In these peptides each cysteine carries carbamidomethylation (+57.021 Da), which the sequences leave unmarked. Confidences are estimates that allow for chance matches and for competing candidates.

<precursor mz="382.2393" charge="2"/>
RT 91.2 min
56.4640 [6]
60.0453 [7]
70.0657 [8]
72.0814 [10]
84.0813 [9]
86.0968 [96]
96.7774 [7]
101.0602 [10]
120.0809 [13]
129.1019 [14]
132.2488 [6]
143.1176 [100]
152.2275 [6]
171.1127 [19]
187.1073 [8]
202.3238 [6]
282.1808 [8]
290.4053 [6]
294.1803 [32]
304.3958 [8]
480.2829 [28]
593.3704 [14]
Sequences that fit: {"GLLSVFK": "90%"}
Theoretical neutral mass: 762.4640 Da
Precursor mass error: +0.1 ppm
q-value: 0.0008
Protein match: Efflux transporter (BATR1942_03125, A0ABM5LUR3)
Residues: 203-209
Measured neutral mass: 762.464 Da
Assignments:
294.1803  y2 +FK
480.2829  y4 +SV
593.3704  y5 +L
171.1127  b2 +GL
129.1019  y1-H2O
143.1176  a2
187.1073  SV internal
60.0453  Imm-S
72.0814  Imm-V
84.0813  Imm-K-NH3
86.0968  Imm-L/I
120.0809  Imm-F

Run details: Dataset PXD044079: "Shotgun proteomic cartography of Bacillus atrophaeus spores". In terms of species, the sample is from Bacillus atrophaeus ATCC 9372. Sample details: strain: ATCC 9372; material: spores; extract: SDS-PAGE single band, trypsin digest. Digestion enzyme: trypsin. These spectra were measured on Q Exactive HF.